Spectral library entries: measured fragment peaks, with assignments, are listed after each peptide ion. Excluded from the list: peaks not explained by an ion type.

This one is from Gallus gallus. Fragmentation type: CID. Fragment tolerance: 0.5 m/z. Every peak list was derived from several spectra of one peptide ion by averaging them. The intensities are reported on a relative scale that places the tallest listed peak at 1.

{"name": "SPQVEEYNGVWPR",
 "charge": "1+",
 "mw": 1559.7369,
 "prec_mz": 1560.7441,
 "mz": [891.4,892.4,1020.5,1021.5,1085.4,1086.4,1248.6,1249.6,1271.5,1272.4,1358.6,1359.6,1360.6,1376.6,1377.5,1542.7],
 "RelativeIntensity": [0.220,0.052,0.252,0.067,0.029,0.023,0.112,0.038,0.029,0.021,0.180,0.222,0.072,0.214,0.083,1.000],
 "ann": ["y7","y7 isotope","y8","y8 isotope","b10-H2O","b10-H2O isotope","y10","y10 isotope","b11-H2O","b11-H2O isotope","a12 or y11-H2O","y11-NH3","y11-NH3 isotope","y11","y11 isotope","p-H2O"]}
Conf.: 99%

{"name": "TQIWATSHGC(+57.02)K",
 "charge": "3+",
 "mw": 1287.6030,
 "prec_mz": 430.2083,
 "mz": [230.1,343.2,380.9,473.9,521.5,530.5,594.5,760.4,761.4],
 "RelativeIntensity": [0.167,0.035,0.034,0.302,0.052,1.000,0.029,0.036,0.013],
 "ann": ["b2","b3","y7 2+","y8 2+","y9-H2O 2+","y9 2+","y10 2+","y7","y7 isotope"]}
Conf.: 99%